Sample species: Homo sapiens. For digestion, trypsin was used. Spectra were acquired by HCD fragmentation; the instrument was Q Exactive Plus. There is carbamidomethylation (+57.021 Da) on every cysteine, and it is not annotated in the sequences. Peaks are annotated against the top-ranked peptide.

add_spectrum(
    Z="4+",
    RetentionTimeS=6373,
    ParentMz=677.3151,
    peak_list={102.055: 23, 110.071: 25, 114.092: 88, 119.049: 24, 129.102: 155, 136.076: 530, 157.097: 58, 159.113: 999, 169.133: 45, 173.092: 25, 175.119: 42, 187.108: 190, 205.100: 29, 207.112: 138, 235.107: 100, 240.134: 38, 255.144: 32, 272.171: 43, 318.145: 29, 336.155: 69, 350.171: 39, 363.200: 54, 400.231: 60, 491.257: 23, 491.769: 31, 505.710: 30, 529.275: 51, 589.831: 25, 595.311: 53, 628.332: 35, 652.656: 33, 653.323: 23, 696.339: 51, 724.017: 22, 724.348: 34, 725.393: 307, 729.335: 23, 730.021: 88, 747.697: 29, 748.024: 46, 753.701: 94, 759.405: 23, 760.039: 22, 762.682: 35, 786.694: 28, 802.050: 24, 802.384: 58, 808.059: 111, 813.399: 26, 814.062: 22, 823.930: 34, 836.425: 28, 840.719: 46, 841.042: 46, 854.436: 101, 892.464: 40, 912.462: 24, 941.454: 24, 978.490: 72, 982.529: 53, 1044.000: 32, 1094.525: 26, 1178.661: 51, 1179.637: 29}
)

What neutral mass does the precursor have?
2705.231 Da, where the mass equals 4 times (m/z − 1.00728).

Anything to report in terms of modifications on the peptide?
Yes, it has phosphorylation on S13.

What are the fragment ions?
imm(E) 102.06, imm(H) 110.07, imm(Y) 136.08, a2 159.11, internal AT 173.09, y1 175.12, b2 187.11, internal YA-CO 207.11, internal YA 235.11, y2-NH3 255.14, y2 272.17, internal YAT-H2O 318.15, internal YAT 336.16, b3 350.17, y6++ 363.20, y3 400.23, y8++ 491.77, y4 529.28, y10++ 589.83, y6 725.39, y13-H3PO4++ 759.41, y19+++ 762.68, y14-H3PO4++ 823.93, y7-H2O 836.43, y21+++ 840.72, y7 854.44, y15-H3PO4++ 892.46, y15++ 941.45, y17-H3PO4++ 978.49, y8 982.53, y18-H3PO4++ 1044.00, y19-H3PO4++ 1094.53, y10 1178.66

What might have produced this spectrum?
SVYATMGDHENRS[+79.9663]PVKEPVEQPR
Conf.: confident

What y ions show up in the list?
y1, y2, y3, y4, y6, y7, y8, y10, y15, y19 and y21.

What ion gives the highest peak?
It is a2 at m/z 159.113: the first 2 residues (SV), charge 1+, minus CO.

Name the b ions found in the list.
b2 and b3.

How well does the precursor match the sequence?
A theoretical m/z of 677.3140 puts the error at +1.6 ppm.